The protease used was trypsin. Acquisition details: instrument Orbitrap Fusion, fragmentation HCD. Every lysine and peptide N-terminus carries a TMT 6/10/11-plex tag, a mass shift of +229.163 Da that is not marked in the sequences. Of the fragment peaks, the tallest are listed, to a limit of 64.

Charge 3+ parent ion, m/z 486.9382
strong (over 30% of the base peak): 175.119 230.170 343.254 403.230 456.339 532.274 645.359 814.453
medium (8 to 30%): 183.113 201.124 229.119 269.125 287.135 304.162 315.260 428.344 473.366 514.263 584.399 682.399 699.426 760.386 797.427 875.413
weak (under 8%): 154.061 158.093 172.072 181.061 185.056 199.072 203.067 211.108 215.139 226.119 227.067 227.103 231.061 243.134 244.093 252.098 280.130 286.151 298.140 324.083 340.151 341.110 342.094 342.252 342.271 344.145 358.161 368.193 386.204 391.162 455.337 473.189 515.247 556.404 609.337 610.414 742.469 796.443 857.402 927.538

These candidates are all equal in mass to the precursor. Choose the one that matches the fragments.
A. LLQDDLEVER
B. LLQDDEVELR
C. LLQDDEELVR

Result: A, LLQDDLEVER. For the b and y ions, the match counts are 13 for A, 9 for B and 9 for C.

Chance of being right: 0.99
Annotation:
m/z 343.254: b1
m/z 456.339: b2
m/z 532.274: y4
m/z 403.230: y3
m/z 814.453: b5
m/z 175.119: y1
m/z 230.170: tag ion
m/z 645.359: y5
m/z 315.260: a1
m/z 584.399: b3
m/z 201.124: DL-28 internal
m/z 514.263: y4-18
m/z 699.426: b4
m/z 304.162: y2
m/z 287.135: y2-17
m/z 797.427: b5-17
m/z 229.119: DL internal
m/z 428.344: a2
m/z 760.386: y6
m/z 682.399: b4-17
m/z 875.413: y7
m/z 243.134: LE internal
m/z 158.093: y1-17
m/z 386.204: y3-17
m/z 231.061: DD internal
m/z 556.404: a3
m/z 215.139: LE-28 internal
m/z 286.151: y2-18
m/z 358.161: DLE internal
m/z 796.443: b5-18
m/z 340.151: DLE-18 internal
m/z 244.093: QD internal
m/z 515.247: y4-17
m/z 203.067: DD-28 internal
m/z 473.189: DDLE internal
m/z 344.145: DDL internal
m/z 927.538: b6
m/z 857.402: y7-18